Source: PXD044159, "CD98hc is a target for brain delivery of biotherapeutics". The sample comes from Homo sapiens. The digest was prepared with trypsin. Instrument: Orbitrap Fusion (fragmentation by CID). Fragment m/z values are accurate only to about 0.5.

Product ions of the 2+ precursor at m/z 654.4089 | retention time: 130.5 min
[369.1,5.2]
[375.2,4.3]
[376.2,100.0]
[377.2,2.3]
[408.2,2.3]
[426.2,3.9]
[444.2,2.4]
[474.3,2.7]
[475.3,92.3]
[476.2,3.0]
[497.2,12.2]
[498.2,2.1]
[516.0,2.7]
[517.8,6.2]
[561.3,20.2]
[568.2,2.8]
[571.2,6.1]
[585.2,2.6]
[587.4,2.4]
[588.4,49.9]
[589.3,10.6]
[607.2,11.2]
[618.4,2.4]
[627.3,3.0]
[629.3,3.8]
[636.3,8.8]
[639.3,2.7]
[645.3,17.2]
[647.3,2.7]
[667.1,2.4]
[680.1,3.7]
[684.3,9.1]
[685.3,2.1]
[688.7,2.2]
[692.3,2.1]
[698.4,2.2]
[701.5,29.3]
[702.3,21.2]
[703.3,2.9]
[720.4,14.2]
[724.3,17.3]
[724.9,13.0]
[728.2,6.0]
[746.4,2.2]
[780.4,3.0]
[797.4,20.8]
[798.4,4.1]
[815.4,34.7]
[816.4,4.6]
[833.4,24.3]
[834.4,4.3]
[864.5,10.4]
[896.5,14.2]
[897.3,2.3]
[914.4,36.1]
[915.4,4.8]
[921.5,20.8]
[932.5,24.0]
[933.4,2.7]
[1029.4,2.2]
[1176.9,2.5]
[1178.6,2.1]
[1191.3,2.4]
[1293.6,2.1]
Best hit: SVSIGYLLVK(+229.16) (99%)
PTMs: a TMT 6/10/11-plex tag on K10
Formula: C59[13C]4H107N12[15N]O16
Theoretical neutral mass: 1306.8063 Da
Precursor mass error: -2.4 ppm
Matched intensity: 71%
Backbone bonds with an ion: 8 of 9
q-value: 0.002
Organism: Homo sapiens
Measured neutral mass: 1306.803 Da
Residues the ladder does not order: S1-V2
Assigned peaks:
369.1 b4-H2O
376.2 y1
377.2 y1 iso1
426.2 b5-H2O
444.2 b5
475.3 y2
476.2 y2 iso1
517.8 y7++
561.3 y8++
588.4 y3
607.2 b6
645.3 precursor-H2O++
692.3 a7
701.5 y4
720.4 b7
815.4 b8-H2O
816.4 b8-H2O iso1
833.4 b8
834.4 b8 iso1
864.5 y5
914.4 b9-H2O
915.4 b9-H2O iso1
921.5 y6
932.5 b9
933.4 b9 iso1